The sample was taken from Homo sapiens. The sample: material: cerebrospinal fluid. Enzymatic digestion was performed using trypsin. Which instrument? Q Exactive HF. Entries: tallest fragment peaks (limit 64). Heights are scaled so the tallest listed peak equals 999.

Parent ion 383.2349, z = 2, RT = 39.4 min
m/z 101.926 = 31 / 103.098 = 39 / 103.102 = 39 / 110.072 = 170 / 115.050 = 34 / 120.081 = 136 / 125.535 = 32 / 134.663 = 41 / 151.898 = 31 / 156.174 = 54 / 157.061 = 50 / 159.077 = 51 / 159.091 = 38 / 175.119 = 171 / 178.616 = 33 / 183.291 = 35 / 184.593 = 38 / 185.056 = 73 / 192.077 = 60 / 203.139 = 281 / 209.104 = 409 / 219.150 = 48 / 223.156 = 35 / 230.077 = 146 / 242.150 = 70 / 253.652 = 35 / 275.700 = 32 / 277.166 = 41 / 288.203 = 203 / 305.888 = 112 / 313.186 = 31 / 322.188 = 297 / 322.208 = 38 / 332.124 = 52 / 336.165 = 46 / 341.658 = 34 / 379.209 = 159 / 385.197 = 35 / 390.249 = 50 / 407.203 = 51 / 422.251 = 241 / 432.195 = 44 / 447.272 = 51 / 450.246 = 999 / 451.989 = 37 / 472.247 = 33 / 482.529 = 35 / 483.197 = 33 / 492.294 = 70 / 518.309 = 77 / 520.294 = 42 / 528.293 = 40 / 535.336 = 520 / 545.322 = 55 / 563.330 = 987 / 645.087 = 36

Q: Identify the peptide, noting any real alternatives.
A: AHLGALLA, 95%

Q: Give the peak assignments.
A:
110.072,immonium H
203.139,y2
209.104,b2
242.150,internal LGA
322.188,b3
379.209,b4
422.251,a5
450.246,b5
535.336,a6
545.322,b6-H2O
563.330,b6

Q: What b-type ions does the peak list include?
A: b2, b3, b4, b5 and b6.

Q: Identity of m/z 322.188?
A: m/z 322.188, ion b3, the first 3 residues (AHL), charge 1+.

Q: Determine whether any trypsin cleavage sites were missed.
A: No missed sites.

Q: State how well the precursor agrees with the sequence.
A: m/z calculated: 383.2345. Resulting error: +1.0 ppm.